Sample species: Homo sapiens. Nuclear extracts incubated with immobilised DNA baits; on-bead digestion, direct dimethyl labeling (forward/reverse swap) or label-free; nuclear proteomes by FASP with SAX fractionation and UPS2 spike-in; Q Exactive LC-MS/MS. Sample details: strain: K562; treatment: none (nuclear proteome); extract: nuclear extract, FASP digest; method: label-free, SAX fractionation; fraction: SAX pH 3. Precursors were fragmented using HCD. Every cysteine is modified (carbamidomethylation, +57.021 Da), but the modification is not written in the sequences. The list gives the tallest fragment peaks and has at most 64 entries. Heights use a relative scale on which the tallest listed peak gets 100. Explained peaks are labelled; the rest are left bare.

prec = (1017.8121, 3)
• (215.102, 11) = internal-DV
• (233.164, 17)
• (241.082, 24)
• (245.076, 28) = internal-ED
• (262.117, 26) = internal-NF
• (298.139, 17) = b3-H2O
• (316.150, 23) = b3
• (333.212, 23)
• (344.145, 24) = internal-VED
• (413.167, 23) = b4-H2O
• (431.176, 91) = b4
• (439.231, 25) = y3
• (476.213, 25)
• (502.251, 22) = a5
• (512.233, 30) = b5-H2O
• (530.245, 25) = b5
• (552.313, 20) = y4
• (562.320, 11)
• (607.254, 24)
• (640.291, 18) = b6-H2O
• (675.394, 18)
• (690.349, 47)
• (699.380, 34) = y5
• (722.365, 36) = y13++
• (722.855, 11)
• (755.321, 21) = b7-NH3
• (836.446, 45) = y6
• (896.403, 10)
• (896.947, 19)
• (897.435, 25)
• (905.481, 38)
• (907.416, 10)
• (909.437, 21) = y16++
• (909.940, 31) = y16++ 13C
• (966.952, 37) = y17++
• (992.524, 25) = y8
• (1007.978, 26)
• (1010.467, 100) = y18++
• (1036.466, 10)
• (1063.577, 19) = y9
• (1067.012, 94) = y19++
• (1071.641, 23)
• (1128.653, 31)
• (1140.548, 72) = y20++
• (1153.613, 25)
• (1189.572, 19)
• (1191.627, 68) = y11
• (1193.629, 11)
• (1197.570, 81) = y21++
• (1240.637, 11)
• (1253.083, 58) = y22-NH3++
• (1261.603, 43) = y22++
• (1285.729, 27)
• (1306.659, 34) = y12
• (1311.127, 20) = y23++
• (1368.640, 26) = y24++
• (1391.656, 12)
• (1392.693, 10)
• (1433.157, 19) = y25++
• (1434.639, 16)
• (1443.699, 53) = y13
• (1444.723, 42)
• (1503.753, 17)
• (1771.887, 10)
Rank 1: SVEDVQNFLSDCTIHDGAAGVHFIYTR
Conf.: near certain
Modifications: only the fixed ones
Chemical formula: C133H199N37O44S
Theoretical neutral mass: 3050.4192 Da
Share of listed intensity explained: 69%
Bond coverage: 19 of 26
Source protein: Heterogeneous nuclear ribonucleoprotein F (HNRNPF, P52597)
Position in protein: 23-49
Protein's organism: Homo sapiens
Residues whose order the peaks leave open: S1-V2, C12-I14, G17-A18, G20-V21, Y25-R27